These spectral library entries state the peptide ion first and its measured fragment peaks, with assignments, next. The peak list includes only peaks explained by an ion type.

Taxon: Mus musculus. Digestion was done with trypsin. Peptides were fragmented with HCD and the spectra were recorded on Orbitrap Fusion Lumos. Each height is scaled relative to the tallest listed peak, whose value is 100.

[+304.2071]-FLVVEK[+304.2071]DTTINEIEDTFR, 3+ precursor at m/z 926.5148
<pre>
120.081 : 16 = imm(F)
175.119 : 64 = y1
305.214 : 40 = cleaved tag
423.236 : 96 = y3
424.287 : 31 = a1
452.283 : 100 = b1
538.262 : 23 = y4
565.366 : 61 = b2
664.437 : 83 = b3
667.306 : 36 = y5
720.446 : 22 = b7++
763.500 : 38 = b4
780.388 : 38 = y6
892.548 : 18 = b5
920.837 : 19 = p-NH3+++
1023.472 : 35 = y8
1136.553 : 27 = y9
1338.653 : 54 = y11
</pre>
Estimated confidence: 0.99

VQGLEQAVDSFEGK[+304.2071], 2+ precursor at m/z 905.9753
<pre>
143.118 : 13 = internal GL-CO
171.113 : 11 = internal GL
186.087 : 11 = internal QG
211.107 : 11 = b2-NH3
228.134 : 43 = b2
240.098 : 17 = internal EQ-H2O
258.108 : 23 = internal EQ
282.145 : 12 = internal GLE-H2O
285.156 : 78 = b3
299.172 : 19 = internal QGL
300.156 : 11 = internal GLE
305.214 : 15 = cleaved tag
428.213 : 24 = internal QGLE
451.320 : 38 = y1
508.342 : 92 = y2
619.376 : 12 = y3-H2O
637.384 : 56 = y3
784.453 : 38 = y4
871.485 : 68 = y5
986.512 : 100 = y6
1085.579 : 55 = y7
1156.618 : 35 = y8
1267.647 : 14 = y9-NH3
1284.679 : 11 = y9
</pre>
Estimated confidence: 0.90

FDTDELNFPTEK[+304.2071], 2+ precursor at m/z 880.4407
<pre>
120.081 : 15 = imm(F)
199.071 : 6 = internal DT-H2O
217.082 : 14 = internal DT
228.134 : 4 = internal LN
235.107 : 4 = a2
243.134 : 5 = internal EL
245.078 : 12 = internal DE
263.103 : 14 = b2
305.214 : 10 = cleaved tag
346.124 : 8 = internal TDE
358.161 : 4 = internal DEL
364.151 : 5 = b3
451.320 : 37 = y1
461.155 : 8 = internal DTDE
479.177 : 7 = b4
580.363 : 16 = y2
590.211 : 5 = b5-H2O
608.220 : 6 = b5
681.408 : 15 = y3
760.454 : 6 = y4-H2O
778.464 : 100 = y4
925.535 : 17 = y5
1039.571 : 13 = y6
1152.652 : 4 = y7
</pre>
Estimated confidence: 0.99